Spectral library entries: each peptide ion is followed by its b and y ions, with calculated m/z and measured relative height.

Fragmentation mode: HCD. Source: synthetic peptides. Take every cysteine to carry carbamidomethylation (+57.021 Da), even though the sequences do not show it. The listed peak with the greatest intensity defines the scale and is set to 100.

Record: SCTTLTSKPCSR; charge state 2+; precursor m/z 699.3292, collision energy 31
-----
1150.5885; 33 <y10>
1049.5408; 31 <y9>
948.4931; 39 <y8>
835.4091; 100 <y7>
734.3614; 56 <y6>
664.2971; 6 <b6>
655.8132; 8 <y11++>
647.3293; 19 <y5>
575.7979; 31 <y10++>
563.2494; 6 <b5>
525.2740; 14 <y9++>
519.2344; 81 <y4>
474.7502; 8 <y8++>
450.1653; 8 <b4>
422.1816; 3 <y3>
418.2082; 6 <y7++>
349.1176; 11 <b3>
248.0699; 33 <b2>
175.1190; 6 <y1>
-----

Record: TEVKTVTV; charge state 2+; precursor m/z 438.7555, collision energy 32
-----
775.4560; 6 <y7>
759.4247; 7 <b7>
658.3770; 13 <b6>
646.4134; 59 <y6>
559.3086; 23 <b5>
547.3450; 37 <y5>
458.2609; 21 <b4>
419.2500; 5 <y4>
330.1660; 12 <b3>
231.0975; 100 <b2>
219.1339; 77 <y2>
118.0863; 49 <y1>
-----

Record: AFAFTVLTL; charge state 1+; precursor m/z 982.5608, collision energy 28
-----
851.4662; 71 <b8>
750.4185; 45 <b7>
637.3344; 71 <b6>
538.2660; 60 <b5>
437.2183; 33 <b4>
290.1499; 100 <b3>
233.1496; 50 <y2>
219.1128; 57 <b2>
-----

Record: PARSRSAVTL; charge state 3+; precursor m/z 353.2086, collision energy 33
-----
825.4689; 2 <b8>
726.4006; 9 <b7>
655.3634; 1 <b6>
463.7620; 15 <b9++>
413.2381; 49 <b8++>
363.7039; 100 <b7++>
328.1854; 38 <b6++>
325.1983; 2 <b3>
284.6693; 14 <b5++>
233.1496; 12 <y2>
169.0972; 4 <b2>
132.1019; 48 <y1>
-----